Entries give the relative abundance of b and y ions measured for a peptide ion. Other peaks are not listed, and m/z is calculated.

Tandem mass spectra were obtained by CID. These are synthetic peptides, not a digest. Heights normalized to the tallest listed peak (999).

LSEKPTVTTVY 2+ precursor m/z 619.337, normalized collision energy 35
  182.081   46 y(1)
  201.123   50 b(2)
  281.150   166 y(2)
  330.166   50 b(3)
  378.219   10 b(7)^2+
  382.197   53 y(3)
  428.742   27 b(8)^2+
  458.261   648 b(4)
  479.266   408 b(9)^2+
  483.245   174 y(4)
  528.800   999 b(10)^2+
  555.314   12 b(5)
  582.313   87 y(5)
  656.361   29 b(6)
  683.361   2 y(6)
  755.430   377 b(7)
  780.414   77 y(7)
  856.477   265 b(8)
  908.509   27 y(8)
  957.525   501 b(9)
  1037.551   47 y(9)
  1056.594   269 b(10)
  1124.583   7 y(10)

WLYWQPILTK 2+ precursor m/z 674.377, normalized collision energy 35
  248.160   41 y(2)
  300.171   277 b(2)
  350.224   18 y(6)^2+
  361.245   52 y(3)
  443.263   3 y(7)^2+
  463.234   158 b(3)
  524.795   81 y(8)^2+
  571.381   318 y(5)
  581.337   5 y(9)^2+
  649.313   82 b(4)
  699.440   153 y(6)
  777.372   143 b(5)
  885.519   446 y(7)
  987.509   46 b(7)
  1048.583   999 y(8)
  1100.593   75 b(8)
  1161.667   35 y(9)
  1201.641   31 b(9)

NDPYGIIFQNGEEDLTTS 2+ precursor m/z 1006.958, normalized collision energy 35
  421.229   13 y(4)
  490.193   23 b(4)
  536.256   14 y(5)
  660.299   538 b(6)
  665.299   121 y(6)
  773.383   999 b(7)
  794.341   64 y(7)
  851.363   134 y(8)
  920.451   210 b(8)
  965.406   304 y(9)
  1048.510   308 b(9)
  1093.464   140 y(10)
  1162.553   62 b(10)
  1219.574   22 b(11)
  1240.533   915 y(11)
  1348.617   66 b(12)
  1353.617   326 y(12)
  1466.701   68 y(13)
  1477.659   87 b(13)
  1523.722   93 y(14)
  1592.686   50 b(14)
  1705.770   263 b(15)
  1806.818   41 b(16)

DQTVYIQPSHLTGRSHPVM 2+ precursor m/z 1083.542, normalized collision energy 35
  345.140   20 b(3)
  346.180   37 y(3)
  444.209   26 b(4)
  483.238   8 y(4)
  499.266   1 y(9)^2+
  567.795   8 y(10)^2+
  570.270   21 y(5)
  585.283   6 b(10)^2+
  607.272   58 b(5)
  611.311   5 y(11)^2+
  641.825   13 b(11)^2+
  659.838   55 y(12)^2+
  692.349   7 b(12)^2+
  720.356   70 b(6)
  723.867   21 y(13)^2+
  726.372   21 y(6)
  780.409   59 y(14)^2+
  783.393   130 y(7)
  798.910   18 b(14)^2+
  842.426   10 b(15)^2+
  848.415   46 b(7)
  861.941   226 y(15)^2+
  884.441   165 y(8)
  910.956   581 b(16)^2+
  911.475   581 y(16)^2+
  945.468   36 b(8)
  959.482   67 b(17)^2+
  961.999   109 y(17)^2+
  997.525   113 y(9)
  1009.016   292 b(18)^2+
  1026.028   540 y(18)^2+
  1032.500   9 b(9)
  1134.584   87 y(10)
  1169.559   69 b(10)
  1221.616   51 y(11)
  1282.643   74 b(11)
  1318.668   999 y(12)
  1383.690   53 b(12)
  1440.712   9 b(13)
  1446.727   260 y(13)
  1559.811   94 y(14)
  1596.813   25 b(14)
  1683.845   19 b(15)
  1722.874   93 y(15)
  1820.904   94 b(16)
  1821.943   89 y(16)
  1922.990   3 y(17)

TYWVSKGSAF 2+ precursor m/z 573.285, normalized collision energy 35
  166.086   63 y(1)
  237.123   555 y(2)
  255.140   6 y(5)^2+
  265.118   310 b(2)
  324.155   5 y(3)
  348.190   11 y(7)^2+
  381.177   41 y(4)
  383.200   21 b(6)^2+
  411.711   8 b(7)^2+
  441.229   217 y(8)^2+
  451.198   260 b(3)
  455.227   31 b(8)^2+
  490.745   415 b(9)^2+
  509.272   995 y(5)
  550.266   214 b(4)
  596.304   322 y(6)
  637.298   51 b(5)
  695.372   288 y(7)
  765.393   55 b(6)
  822.414   7 b(7)
  881.452   999 y(8)
  909.446   65 b(8)
  980.484   275 b(9)
  1044.515   6 y(9)

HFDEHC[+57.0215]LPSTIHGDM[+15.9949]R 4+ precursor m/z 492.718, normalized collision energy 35
  175.119   18 y(1)
  211.092   7 y(5)^3+
  247.605   11 y(4)^2+
  276.103   5 b(6)^3+
  282.469   5 y(7)^3+
  285.135   36 b(2)
  311.480   10 y(8)^3+
  316.134   209 y(5)^2+
  322.154   523 y(2)
  333.635   164 b(5)^2+
  343.831   35 y(9)^3+
  346.148   13 b(8)^3+
  372.677   30 y(6)^2+
  375.159   5 b(9)^3+
  381.526   19 y(10)^3+
  400.162   502 b(3)
  413.650   416 b(6)^2+
  423.200   55 y(7)^2+
  434.869   15 y(11)^3+
  437.181   29 y(3)
  446.536   10 b(11)^3+
  466.716   40 y(8)^2+
  470.193   354 b(7)^2+
  480.555   260 y(12)^3+
  515.243   660 y(9)^2+
  518.719   52 b(8)^2+
  523.570   335 y(13)^3+
  529.204   86 b(4)
  549.572   999 b(14)^3+
  562.235   84 b(9)^2+
  571.785   223 y(10)^2+
  598.584   22 b(15)^3+
  612.759   34 b(10)^2+
  631.262   92 y(5)
  651.800   228 y(11)^2+
  666.263   74 b(5)
  669.301   81 b(11)^2+
  737.830   8 b(12)^2+
  744.346   19 y(6)
  766.341   2 b(13)^2+
  826.294   11 b(6)
  932.425   7 y(8)
  939.378   37 b(7)
  1029.478   16 y(9)
  1224.510   2 b(10)

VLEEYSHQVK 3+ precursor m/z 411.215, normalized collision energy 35
  123.594   1 y(2)^2+
  147.113   29 y(1)
  213.160   195 b(2)
  246.181   12 y(2)
  256.153   15 y(4)^2+
  299.669   18 y(5)^2+
  342.202   17 b(3)
  374.240   39 y(3)
  381.201   151 y(6)^2+
  429.703   25 b(7)^2+
  445.722   96 y(7)^2+
  471.245   25 b(4)
  493.733   20 b(8)^2+
  510.243   999 y(8)^2+
  543.267   34 b(9)^2+
  566.785   837 y(9)^2+
  598.331   17 y(5)
  634.308   10 b(5)
  721.340   5 b(6)
  761.394   22 y(6)
  890.437   4 y(7)
  986.458   2 b(8)

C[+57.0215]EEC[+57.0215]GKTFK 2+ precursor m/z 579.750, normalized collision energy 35
  262.166   213 y(4)^2+
  290.081   470 b(2)
  294.181   298 y(2)
  370.692   236 y(6)^2+
  395.229   713 y(3)
  419.123   474 b(3)
  433.163   142 b(7)^2+
  435.213   364 y(7)^2+
  499.734   615 y(8)^2+
  506.697   313 b(8)^2+
  523.324   536 y(4)
  636.175   302 b(5)
  740.376   500 y(6)
  764.270   523 b(6)
  865.318   282 b(7)
  869.419   678 y(7)
  998.461   177 y(8)
  1012.386   999 b(8)

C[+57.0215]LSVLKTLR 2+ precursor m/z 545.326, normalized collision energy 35
  175.119   76 y(1)
  259.176   7 y(4)^2+
  274.122   161 b(2)
  288.203   214 y(2)
  315.719   26 y(5)^2+
  351.204   19 b(6)^2+
  361.154   175 b(3)
  365.253   17 y(6)^2+
  389.251   234 y(3)
  401.728   7 b(7)^2+
  408.769   281 y(7)^2+
  458.270   9 b(8)^2+
  460.222   37 b(4)
  465.311   105 y(8)^2+
  517.346   493 y(4)
  573.307   32 b(5)
  630.430   560 y(5)
  701.401   13 b(6)
  729.498   266 y(6)
  802.449   26 b(7)
  816.530   999 y(7)
  915.533   35 b(8)
  929.614   21 y(8)

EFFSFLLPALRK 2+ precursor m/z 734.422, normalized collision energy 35
  277.118   47 b(2)
  303.214   30 y(2)
  349.240   9 y(6)^2+
  416.298   21 y(3)
  424.187   39 b(3)
  479.316   28 y(8)^2+
  487.335   22 y(4)
  511.219   48 b(4)
  522.832   71 y(9)^2+
  584.388   999 y(5)
  596.366   262 y(10)^2+
  658.287   50 b(5)
  661.369   34 b(11)^2+
  669.900   168 y(11)^2+
  697.472   551 y(6)
  771.371   71 b(6)
  810.556   684 y(7)
  884.455   110 b(7)
  957.624   291 y(8)
  981.508   9 b(8)
  1044.656   187 y(9)
  1052.545   9 b(9)
  1165.629   18 b(10)
  1191.725   55 y(10)
  1321.730   35 b(11)
  1338.793   15 y(11)

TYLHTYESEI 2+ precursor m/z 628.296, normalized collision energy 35
  261.145   30 y(2)
  265.118   48 b(2)
  348.177   113 y(3)
  378.202   11 b(3)
  390.190   1 b(6)^2+
  454.711   23 b(7)^2+
  477.219   44 y(4)
  496.240   1 y(8)^2+
  498.227   45 b(8)^2+
  515.261   58 b(4)
  562.748   999 b(9)^2+
  577.772   2 y(9)^2+
  616.309   36 b(5)
  640.282   13 y(5)
  741.330   36 y(6)
  779.372   127 b(6)
  878.389   34 y(7)
  908.415   520 b(7)
  991.473   159 y(8)
  995.447   293 b(8)
  1124.490   674 b(9)
  1154.536   2 y(9)

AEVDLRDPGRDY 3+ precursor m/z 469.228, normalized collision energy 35
  182.081   10 y(1)
  201.087   136 b(2)
  227.108   1 y(3)^2+
  297.108   1 y(2)
  300.155   18 b(3)
  304.145   19 y(5)^2+
  342.687   12 b(6)^2+
  361.659   3 y(6)^2+
  400.201   20 b(7)^2+
  415.182   23 b(4)
  439.709   14 y(7)^2+
  448.727   3 b(8)^2+
  453.209   1 y(3)
  477.238   1 b(9)^2+
  496.251   123 y(8)^2+
  510.231   4 y(4)
  528.266   2 b(5)
  553.765   219 y(9)^2+
  603.299   999 y(10)^2+
  607.283   58 y(5)
  612.802   10 b(11)^2+
  667.820   44 y(11)^2+
  684.367   2 b(6)
  722.310   8 y(6)
  799.394   4 b(7)
  896.447   1 b(8)
  953.469   1 b(9)